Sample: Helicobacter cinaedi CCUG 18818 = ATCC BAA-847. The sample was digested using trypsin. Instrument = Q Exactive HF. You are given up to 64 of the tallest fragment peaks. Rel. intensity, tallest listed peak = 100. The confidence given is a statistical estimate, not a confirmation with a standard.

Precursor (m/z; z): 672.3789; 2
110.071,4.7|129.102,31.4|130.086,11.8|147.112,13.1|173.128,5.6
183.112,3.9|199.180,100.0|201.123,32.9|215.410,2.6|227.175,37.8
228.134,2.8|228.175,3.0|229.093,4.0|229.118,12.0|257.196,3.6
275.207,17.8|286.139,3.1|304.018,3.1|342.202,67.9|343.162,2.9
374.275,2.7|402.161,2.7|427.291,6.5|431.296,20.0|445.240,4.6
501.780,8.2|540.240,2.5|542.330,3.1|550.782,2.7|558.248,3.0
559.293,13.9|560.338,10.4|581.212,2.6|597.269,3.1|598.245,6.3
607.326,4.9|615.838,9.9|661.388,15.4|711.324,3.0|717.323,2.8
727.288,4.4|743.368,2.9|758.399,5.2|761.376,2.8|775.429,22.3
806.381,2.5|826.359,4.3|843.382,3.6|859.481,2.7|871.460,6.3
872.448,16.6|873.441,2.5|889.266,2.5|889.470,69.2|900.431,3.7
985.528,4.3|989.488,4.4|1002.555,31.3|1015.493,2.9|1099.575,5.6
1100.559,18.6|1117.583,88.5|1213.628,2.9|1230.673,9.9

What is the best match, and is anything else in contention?
LLDINNTEGVKK 99%

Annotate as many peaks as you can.
147.112: y1, 275.207: y2, 374.275: y3, 431.296: y4, 560.338: y5, 661.388: y6, 775.429: y7, 889.470: y8, 445.240: y8^2, 1002.555: y9, 501.780: y9^2, 1117.583: y10, 559.293: y10^2, 1230.673: y11, 615.838: y11^2, 227.175: b2, 342.202: b3, 129.102: y1-18, 130.086: y1-17, 257.196: y2-18, 542.330: y5-18, 758.399: y7-17, 871.460: y8-18, 872.448: y8-17, 985.528: y9-17, 1099.575: y10-18, 1100.559: y10-17, 550.782: y10-17^2, 1213.628: y11-17, 607.326: y11-17^2, 199.180: a2, 201.123: internal LD-28, 228.134: internal IN, 229.093: internal NN, 229.118: internal LD, 286.139: internal EGV, 343.162: internal DIN, 402.161: internal NTEG, 228.175: b2 13C

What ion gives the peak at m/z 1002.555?
Ion: y9. m/z: 1002.555. Corresponds to the last 9 residues (INNTEGVKK), charge 1+.

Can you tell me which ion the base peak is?
Assignment for m/z 199.180: a2, i.e. the first 2 residues (LL), charge 1+, minus CO.

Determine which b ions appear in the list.
b2 and b3.

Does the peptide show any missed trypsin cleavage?
Yes; the enzyme missed 1, after K11.